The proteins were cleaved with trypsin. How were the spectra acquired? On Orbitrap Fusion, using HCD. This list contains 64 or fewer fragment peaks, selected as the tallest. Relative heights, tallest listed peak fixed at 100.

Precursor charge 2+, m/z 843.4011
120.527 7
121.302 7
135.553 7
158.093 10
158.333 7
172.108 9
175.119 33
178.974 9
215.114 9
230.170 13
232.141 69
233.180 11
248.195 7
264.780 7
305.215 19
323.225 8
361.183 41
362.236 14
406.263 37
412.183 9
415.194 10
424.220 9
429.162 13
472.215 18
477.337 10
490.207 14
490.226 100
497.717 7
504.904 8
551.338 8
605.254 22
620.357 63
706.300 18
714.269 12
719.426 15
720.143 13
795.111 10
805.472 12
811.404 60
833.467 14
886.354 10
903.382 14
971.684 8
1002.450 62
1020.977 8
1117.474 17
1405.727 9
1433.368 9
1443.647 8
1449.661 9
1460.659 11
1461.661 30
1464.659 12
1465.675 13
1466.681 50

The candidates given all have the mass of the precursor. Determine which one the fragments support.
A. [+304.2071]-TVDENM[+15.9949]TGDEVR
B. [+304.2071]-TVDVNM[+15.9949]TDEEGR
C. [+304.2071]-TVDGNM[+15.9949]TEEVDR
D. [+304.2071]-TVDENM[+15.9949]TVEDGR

B; [+304.2071]-TVDVNM[+15.9949]TDEEGR. The b and y ion matches total 4 for A, 10 for B, 3 for C and 5 for D.

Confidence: 0.99
Peaks accounted for: y1-NH3 at 158.093, y1 at 175.119, y2-NH3 at 215.114, y2 at 232.141, tag ion at 305.215, y3 at 361.183, b1 at 406.263, y4-H2O at 472.215, a2 at 477.337, y4 at 490.226, y5 at 605.254, b3 at 620.357, y6 at 706.300, b4 at 719.426, a5 at 805.472, prec-CH4SO(2+) at 811.404, b5 at 833.467, y8-CH4SO at 903.382, y9-CH4SO at 1002.450, y10-CH4SO at 1117.474